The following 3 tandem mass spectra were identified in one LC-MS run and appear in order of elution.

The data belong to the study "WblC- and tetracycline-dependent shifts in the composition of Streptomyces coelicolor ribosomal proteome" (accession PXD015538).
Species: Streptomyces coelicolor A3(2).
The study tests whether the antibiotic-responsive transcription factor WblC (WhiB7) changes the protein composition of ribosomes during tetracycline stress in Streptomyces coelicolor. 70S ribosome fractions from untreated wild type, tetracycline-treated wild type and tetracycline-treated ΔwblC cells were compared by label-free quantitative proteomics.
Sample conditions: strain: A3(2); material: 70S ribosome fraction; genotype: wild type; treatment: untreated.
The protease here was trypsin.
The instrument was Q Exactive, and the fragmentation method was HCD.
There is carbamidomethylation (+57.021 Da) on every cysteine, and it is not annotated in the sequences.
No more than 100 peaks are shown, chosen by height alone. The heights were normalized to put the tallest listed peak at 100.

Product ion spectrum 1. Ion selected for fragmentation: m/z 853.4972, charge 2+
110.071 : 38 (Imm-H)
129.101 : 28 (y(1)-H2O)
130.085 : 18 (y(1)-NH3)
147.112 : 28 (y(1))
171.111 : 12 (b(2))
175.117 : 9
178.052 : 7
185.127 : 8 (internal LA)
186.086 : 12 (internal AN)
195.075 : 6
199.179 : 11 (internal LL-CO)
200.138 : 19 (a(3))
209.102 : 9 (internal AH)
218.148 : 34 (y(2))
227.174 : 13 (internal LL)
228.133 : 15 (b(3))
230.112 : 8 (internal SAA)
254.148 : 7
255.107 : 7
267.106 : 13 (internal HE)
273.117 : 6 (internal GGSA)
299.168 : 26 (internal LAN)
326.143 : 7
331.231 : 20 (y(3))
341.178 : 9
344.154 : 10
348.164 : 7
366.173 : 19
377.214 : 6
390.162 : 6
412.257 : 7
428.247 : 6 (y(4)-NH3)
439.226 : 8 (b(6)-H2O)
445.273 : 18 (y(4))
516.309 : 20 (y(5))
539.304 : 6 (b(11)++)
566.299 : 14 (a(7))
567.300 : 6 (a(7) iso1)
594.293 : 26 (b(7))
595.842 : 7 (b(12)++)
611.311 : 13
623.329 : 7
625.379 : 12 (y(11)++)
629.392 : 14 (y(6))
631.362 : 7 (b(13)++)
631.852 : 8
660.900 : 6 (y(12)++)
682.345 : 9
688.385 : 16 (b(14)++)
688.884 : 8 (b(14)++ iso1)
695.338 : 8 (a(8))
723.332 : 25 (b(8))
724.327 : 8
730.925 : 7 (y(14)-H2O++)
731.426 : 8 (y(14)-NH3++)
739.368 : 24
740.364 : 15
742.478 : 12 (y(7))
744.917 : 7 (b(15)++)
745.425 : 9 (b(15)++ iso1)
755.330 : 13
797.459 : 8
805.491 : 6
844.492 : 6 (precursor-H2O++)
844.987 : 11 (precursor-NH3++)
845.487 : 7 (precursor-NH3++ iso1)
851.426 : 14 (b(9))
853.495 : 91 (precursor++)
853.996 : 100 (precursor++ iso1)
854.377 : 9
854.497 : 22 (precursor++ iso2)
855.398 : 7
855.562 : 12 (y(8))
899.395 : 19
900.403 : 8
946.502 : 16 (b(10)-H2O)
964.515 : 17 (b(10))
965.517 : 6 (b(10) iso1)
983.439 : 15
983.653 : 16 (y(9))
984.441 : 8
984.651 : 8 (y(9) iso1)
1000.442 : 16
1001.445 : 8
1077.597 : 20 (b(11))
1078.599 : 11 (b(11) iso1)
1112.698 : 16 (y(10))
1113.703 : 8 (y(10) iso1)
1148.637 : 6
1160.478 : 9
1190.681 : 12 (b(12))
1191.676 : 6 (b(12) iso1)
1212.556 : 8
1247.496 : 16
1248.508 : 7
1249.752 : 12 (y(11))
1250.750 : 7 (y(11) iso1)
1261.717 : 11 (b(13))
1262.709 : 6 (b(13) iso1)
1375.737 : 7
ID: LGGSAAHEKLLLANLAK - 98%
PTMs: none
Chemical formula: C76H132N22O22
Source protein: Large ribosomal subunit protein bL17 (rplQ, O86775)
Precursor neutral mass: 1704.980 Da
Likely interfering peptide: DIHPEYVETQVSCTCGASFTTR/3 at m/z 853.38, with y(1) 175.117, b(3) 366.173, y(3) 377.214, y(5) 611.311, y(6) 682.345, y(7) 739.368, b(6) 755.330, y(8) 899.395, b(8) 983.439, y(9) 1000.442, y(10) 1160.478

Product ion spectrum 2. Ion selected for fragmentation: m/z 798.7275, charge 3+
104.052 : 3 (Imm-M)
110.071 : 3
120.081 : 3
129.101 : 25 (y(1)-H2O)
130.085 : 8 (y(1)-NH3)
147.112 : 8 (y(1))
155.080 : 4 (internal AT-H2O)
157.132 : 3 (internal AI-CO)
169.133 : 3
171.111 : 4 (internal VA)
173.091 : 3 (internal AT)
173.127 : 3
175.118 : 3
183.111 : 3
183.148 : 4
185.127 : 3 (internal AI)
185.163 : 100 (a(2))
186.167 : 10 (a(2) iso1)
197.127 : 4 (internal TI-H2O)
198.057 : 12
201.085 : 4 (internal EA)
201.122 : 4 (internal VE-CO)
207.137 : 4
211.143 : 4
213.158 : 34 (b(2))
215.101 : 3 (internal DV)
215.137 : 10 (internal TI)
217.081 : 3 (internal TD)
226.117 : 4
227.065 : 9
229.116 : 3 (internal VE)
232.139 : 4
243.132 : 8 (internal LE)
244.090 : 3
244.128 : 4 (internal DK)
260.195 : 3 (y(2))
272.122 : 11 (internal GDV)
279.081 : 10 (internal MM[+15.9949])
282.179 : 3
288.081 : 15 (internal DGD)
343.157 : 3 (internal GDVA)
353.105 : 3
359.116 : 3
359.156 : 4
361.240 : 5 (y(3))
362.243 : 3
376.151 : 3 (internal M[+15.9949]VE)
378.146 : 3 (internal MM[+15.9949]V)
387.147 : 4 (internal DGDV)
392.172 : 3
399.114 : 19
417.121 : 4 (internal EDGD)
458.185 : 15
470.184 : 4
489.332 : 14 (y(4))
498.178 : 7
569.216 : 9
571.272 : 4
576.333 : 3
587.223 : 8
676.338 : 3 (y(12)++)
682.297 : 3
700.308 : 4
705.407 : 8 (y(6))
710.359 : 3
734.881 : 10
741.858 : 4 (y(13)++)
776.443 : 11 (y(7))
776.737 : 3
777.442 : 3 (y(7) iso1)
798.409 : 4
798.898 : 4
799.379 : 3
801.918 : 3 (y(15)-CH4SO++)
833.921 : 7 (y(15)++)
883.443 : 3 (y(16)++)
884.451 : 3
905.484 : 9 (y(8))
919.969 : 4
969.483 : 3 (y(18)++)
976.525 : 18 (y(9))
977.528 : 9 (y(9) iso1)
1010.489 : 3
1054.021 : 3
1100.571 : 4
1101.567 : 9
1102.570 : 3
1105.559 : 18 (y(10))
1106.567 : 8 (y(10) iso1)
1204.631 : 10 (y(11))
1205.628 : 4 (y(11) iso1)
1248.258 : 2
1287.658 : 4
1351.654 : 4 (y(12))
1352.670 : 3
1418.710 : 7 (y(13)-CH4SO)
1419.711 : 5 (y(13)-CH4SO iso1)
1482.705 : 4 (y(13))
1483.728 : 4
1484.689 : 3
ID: VLEDGDVAIMM[+15.9949]VEAEATDKTIK - 98%
PTMs: oxidation on M11
Chemical formula: C101H172N24O38S2
Source protein: Polyribonucleotide nucleotidyltransferase (pnp, Q8CJQ6)
Precursor neutral mass: 2393.161 Da

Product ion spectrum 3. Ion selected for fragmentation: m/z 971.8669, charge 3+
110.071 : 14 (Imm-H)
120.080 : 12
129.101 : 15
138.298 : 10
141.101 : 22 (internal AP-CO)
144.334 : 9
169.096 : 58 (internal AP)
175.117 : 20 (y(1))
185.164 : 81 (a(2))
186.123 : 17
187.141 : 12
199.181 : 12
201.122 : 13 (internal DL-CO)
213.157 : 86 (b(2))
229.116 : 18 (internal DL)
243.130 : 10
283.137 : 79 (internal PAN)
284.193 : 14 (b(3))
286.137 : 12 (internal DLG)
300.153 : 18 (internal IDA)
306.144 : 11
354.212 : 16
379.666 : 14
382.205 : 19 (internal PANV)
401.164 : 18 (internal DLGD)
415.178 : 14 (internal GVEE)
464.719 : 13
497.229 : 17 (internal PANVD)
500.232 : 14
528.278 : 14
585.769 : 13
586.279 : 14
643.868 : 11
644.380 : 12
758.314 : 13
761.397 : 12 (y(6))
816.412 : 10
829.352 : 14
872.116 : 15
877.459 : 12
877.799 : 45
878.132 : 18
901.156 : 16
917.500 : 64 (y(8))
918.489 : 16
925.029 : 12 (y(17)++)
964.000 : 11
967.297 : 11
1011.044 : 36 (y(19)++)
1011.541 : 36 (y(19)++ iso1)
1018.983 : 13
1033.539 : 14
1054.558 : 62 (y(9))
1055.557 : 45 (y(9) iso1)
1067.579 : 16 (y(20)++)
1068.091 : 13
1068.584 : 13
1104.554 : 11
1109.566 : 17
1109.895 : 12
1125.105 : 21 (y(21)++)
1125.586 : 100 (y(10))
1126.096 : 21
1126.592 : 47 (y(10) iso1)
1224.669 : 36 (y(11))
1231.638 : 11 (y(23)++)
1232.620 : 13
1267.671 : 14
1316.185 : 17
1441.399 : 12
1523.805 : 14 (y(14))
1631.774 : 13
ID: VIAPANVDLGDVLIDALVAHGVEEVKTR - 90%
PTMs: none
Chemical formula: C129H217N35O41
Source protein: DNA-directed RNA polymerase subunit beta' (rpoC, Q8CJT1)
Precursor neutral mass: 2912.579 Da